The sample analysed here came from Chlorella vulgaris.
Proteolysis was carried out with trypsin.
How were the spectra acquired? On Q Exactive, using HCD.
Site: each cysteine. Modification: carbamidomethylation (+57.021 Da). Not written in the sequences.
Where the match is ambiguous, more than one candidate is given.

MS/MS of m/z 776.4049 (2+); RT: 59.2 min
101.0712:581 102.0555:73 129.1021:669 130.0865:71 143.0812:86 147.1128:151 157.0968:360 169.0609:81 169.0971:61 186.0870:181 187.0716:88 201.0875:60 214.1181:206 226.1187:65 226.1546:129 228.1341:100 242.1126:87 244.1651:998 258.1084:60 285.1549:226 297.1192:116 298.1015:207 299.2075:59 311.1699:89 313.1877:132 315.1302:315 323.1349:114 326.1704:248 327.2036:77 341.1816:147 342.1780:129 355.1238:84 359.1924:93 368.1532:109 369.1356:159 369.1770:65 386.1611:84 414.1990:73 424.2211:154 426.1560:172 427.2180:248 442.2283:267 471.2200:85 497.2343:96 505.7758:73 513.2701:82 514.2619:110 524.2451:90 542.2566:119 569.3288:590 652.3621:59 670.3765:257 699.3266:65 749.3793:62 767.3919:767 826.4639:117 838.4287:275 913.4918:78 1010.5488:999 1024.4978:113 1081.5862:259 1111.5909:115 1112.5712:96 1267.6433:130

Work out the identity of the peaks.
immonium Q = 101.0712; immonium E = 102.0555; a2 = 129.1021; y1-NH3 = 130.0865; y1 = 147.1128; b2 = 157.0968; GE-H2O internal = 169.0609; AP internal = 169.0971; QG internal = 186.0870; GE internal = 187.0716; EA internal = 201.0875; y2-H2O = 226.1546; VQ internal = 228.1341; PSG internal = 242.1126; y2 = 244.1651; GEA internal = 258.1084; b3 = 285.1549; QGE-H2O internal = 297.1192; QGE internal = 315.1302; PLD internal = 326.1704; y3-H2O = 341.1816; b4 = 342.1780; y3 = 359.1924; VQGE internal = 414.1990; TPLD internal = 427.2180; PSGVT internal = 442.2283; b5 = 471.2200; y10²⁺ = 505.7758; a6 = 514.2619; b6-H2O = 524.2451; b6 = 542.2566; y5 = 569.3288; y6-H2O = 652.3621; y6 = 670.3765; precursor-H2O²⁺ = 767.3919; y8 = 826.4639; y9 = 913.4918; y10 = 1010.5488; y11 = 1081.5862; y13 = 1267.6433

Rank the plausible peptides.
GVQGEAPSGVTPLDPK
Reliability: confident, 99%